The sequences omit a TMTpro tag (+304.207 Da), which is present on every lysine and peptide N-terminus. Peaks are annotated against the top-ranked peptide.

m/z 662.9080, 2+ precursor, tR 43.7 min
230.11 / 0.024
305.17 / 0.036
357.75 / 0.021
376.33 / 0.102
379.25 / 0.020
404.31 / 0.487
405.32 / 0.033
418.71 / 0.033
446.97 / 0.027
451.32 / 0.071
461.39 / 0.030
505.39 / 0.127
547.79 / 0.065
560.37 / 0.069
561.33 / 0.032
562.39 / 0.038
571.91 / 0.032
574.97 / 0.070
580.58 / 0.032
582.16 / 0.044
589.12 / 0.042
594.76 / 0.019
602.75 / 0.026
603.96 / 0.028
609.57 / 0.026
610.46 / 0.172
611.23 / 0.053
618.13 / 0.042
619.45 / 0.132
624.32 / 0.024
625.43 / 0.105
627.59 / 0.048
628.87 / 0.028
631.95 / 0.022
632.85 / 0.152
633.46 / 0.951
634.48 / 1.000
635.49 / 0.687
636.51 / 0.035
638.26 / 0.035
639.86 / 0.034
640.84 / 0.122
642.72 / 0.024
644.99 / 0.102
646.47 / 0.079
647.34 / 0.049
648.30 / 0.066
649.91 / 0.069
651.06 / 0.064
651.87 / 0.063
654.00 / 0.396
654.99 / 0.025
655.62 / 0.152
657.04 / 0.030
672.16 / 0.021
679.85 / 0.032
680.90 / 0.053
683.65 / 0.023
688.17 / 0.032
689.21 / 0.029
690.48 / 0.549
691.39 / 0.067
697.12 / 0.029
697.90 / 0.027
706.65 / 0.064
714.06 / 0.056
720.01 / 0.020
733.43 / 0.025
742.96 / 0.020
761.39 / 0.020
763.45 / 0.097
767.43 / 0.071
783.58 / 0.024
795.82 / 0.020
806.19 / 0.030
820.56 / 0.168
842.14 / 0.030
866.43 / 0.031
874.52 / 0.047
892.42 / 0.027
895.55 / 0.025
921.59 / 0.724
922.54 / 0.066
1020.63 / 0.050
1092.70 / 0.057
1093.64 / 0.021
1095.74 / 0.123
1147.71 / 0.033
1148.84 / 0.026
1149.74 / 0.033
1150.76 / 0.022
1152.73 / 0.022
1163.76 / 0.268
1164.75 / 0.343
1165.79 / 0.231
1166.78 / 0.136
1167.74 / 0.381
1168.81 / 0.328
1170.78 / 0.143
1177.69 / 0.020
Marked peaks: 451.32 y(1), 635.49 y(3), 763.45 y(5), 820.56 y(6), 921.59 y(7), 404.31 b(1), 505.39 b(2), 562.39 b(3), 619.45 b(4), 690.48 b(5), 874.52 b(7), 376.33 a(1), 654.00 precursor-H2O^2, 405.32 b(1)+i, 636.51 y(3)+i, 691.39 b(5)+i, 922.54 y(7)+i
First choice: VTGGAPSK
Confidence in the match: fairly confident, 95%
Alternative assignments: none
Modifications: only the fixed ones
Molecular formula: C46[13C]14H103N11[15N]4O17
Matched intensity: 35%
From protein: Large ribosomal subunit protein uL29 (RpL35-RA, C6SV02)
Neutral mass: 1323.801 Da
Order not shown by the fragments: P6-S7

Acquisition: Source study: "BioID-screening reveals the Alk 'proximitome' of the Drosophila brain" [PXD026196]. Taxon: Drosophila melanogaster. Conditions of this sample: material: larval brain; extract: streptavidin pull-down of biotinylated proteins. The protein sample was treated with trypsin for digestion. Instrument and fragmentation method: Orbitrap Fusion Lumos, CID. The fragment scans are low resolution (about ±0.5 m/z).